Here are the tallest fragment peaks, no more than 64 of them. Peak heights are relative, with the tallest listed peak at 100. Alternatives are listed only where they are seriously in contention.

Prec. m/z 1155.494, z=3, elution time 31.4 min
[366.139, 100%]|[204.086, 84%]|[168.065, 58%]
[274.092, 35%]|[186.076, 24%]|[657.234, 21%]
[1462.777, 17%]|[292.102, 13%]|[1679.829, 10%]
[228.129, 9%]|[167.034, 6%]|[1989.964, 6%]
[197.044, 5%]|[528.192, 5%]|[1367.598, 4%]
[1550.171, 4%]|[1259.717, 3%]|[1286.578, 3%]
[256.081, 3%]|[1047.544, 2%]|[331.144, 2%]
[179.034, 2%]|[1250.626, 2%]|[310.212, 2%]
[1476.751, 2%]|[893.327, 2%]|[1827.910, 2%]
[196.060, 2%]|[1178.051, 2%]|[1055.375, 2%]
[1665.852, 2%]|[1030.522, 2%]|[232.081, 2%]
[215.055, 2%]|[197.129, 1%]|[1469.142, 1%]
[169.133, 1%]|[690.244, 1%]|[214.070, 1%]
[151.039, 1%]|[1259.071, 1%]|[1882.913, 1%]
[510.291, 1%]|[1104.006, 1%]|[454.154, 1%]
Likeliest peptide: C(cam)GLVPVLAENYNK, glycosylated (about 1988 Da of glycan, composition uncertain)
Conf.: fairly high
Ion assignments:
1047.54	y9
1259.72	y11 +LV
331.14	b3 +C(cam)GL
1030.52	y9-NH3
168.07	oxonium HexNAc-2H2O
186.08	oxonium HexNAc-H2O
204.09	oxonium HexNAc
366.14	oxonium HexHexNAc
528.19	oxonium Hex2HexNAc
1104.01	Y4 2+
1476.75	Y0
1679.83	Y1
1882.91	Y2
169.13	int(VP-CO)
197.13	int(VP)
310.21	int(LVP)
510.29	int(PVLAE)

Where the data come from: Conditions of this sample: material: serum. The protease here was trypsin. Ions fragmented via HCD.